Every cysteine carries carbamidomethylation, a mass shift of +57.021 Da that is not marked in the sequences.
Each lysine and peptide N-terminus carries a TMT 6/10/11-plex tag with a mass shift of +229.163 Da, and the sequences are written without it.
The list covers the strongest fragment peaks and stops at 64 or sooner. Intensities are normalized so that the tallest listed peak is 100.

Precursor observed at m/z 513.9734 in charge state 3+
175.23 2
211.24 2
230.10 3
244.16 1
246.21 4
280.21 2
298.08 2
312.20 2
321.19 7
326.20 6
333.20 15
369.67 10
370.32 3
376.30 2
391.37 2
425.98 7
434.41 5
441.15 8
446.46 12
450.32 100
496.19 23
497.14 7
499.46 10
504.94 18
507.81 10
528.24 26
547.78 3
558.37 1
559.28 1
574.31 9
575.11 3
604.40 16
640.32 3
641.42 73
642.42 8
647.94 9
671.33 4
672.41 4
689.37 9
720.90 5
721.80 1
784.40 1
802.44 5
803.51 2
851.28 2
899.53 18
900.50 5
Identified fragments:
- 246.21: y2 +AR
- 333.20: y3 +S
- 446.46: y4 +L
- 574.31: y5 +Q
- 689.37: y6 +D
- 802.44: y7 +L
- 899.53: y8 +P
- 450.32: y8++
- 528.24: b3 +ALN
- 641.42: b4 +I
- 369.67: b5++ +P
- 547.78: b8++ +LDQ
- 604.40: b9++ +L
- 647.94: b10++ +S
- 671.33: y6-H2O
- 642.42: b4 isotope
- 803.51: y7 isotope
- 900.50: y8 isotope
Match: ALNIPLDQLSAR - 0.99
Molecular formula: C65[13C]4H119N18[15N]O20
Matched intensity: 69%
Bond coverage: 8 of 11
From protein: Peptidoglycan D,D-transpeptidase FtsI (ftsI, P0AD69)
Protein positions: 116-127
Protein's organism: Escherichia coli
Order not shown by the fragments: A1-N3, A11-R12

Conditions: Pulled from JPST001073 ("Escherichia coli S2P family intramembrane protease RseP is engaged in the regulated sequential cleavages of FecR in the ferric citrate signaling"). The sample was taken from Escherichia coli. Experimental condition: strain: K-12 ΔrseA ΔrseP (KK377); material: cells; extract: membrane fraction; medium: L broth with 0.4% glucose, 1 mM IPTG, 1 mM cAMP; time: mid-log phase; method: TMT 6-plex, SPS-MS3, Orbitrap Fusion Lumos, CID ion trap MS2; tmt channels: RseP wild type and RseP(E23Q) mutant, 3 replicates each. Proteolysis: trypsin. Fragment m/z values are accurate only to about 0.5.